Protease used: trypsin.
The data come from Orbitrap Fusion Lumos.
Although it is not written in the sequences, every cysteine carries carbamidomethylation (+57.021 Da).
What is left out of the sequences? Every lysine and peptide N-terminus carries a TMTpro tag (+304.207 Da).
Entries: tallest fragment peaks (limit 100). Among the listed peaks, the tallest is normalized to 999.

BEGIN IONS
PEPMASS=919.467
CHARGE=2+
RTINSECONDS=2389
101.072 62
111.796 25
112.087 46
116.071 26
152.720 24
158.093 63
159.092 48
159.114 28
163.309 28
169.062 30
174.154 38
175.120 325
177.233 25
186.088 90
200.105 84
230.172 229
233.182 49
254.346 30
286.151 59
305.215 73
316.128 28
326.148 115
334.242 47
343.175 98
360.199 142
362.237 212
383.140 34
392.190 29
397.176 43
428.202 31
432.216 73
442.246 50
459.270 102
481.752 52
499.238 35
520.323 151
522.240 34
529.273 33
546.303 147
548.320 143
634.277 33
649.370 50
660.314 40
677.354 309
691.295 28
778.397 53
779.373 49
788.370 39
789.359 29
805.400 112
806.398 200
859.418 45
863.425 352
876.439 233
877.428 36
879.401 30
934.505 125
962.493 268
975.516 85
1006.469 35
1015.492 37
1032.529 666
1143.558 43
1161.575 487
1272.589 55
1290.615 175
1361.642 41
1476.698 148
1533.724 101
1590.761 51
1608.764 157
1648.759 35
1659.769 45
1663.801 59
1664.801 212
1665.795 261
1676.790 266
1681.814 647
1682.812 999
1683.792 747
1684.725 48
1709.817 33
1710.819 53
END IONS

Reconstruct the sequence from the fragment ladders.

Taking the precursor at m/z 919.467 with its charge of 2+, we get a neutral mass of 1836.919 Da.

Here is the y series, read from the C-terminus and starting from water plus a proton (19.018):
y1 175.120: +156.102 = R
y3 360.199: +185.079 = a gap that fits A + N, or G + Q (order open)
y4 459.270: +99.071 = V
y5 546.303: +87.033 = S
y7 805.400: +259.097 = a gap that fits C(+57.02) + V, or M + Q (order open)
y8 876.439: +71.039 = A
y9 975.516: +99.077 = V
y10 1032.529: +57.013 = G
y12 1290.615: +258.086 = maybe E + E
y13 1476.698: +186.083 = W
Interval from the last y ion to the full peptide (MH+): 361.23 = G with the terminal +304.21

b series, N-terminal end first, starting from the mass of a proton (1.007):
b1 362.237: +361.230 = G with the terminal +304.21
b2 548.320: +186.083 = W
b3 677.354: +129.034 = E
b4 806.398: +129.044 = E
b5 863.425: +57.027 = G
b6 962.493: +99.068 = V
b8 1161.575: +199.082 = a gap that fits A + Q (order open)
b? 1663.801: +502.226 = an unresolved gap
Difference between MH+ less water and the last b ion: 156.12 = R

Across the two ladders, b 1161.575 to the complement of y 805.400: 128.04 = Q
Across the two ladders, b 1161.575 to the complement of y 546.303: 131.06 = M

The steps fix GWEEGVAQMSV(185.079 Da)R, where a mass stands for residues that they leave open.

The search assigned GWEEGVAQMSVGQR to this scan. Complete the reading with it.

185.079: GQ, 185.080 by calculation
The peptide's calculated mass is 1836.911 Da.

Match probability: 99%
Labelled peaks:
175.120,y1
360.199,y3
459.270,y4
546.303,y5
805.400,y7
876.439,y8
975.516,y9
1032.529,y10
1290.615,y12
1476.698,y13
362.237,b1
548.320,b2
677.354,b3
806.398,b4
863.425,b5
962.493,b6
1161.575,b8
1663.801,b13
158.093,y1-17
286.151,y2-17
343.175,y3-17
442.246,y4-17
529.273,y5-17
660.314,y6-17
788.370,y7-17
859.418,y8-17
1015.492,y10-17
1272.589,y12-18
1361.642,b10-18
334.242,a1
520.323,a2
649.370,a3
186.088,GQ internal
200.105,AQ internal
316.128,WE internal
101.072,immonium Q
112.087,immonium R-17
159.092,immonium W
305.215,whole tag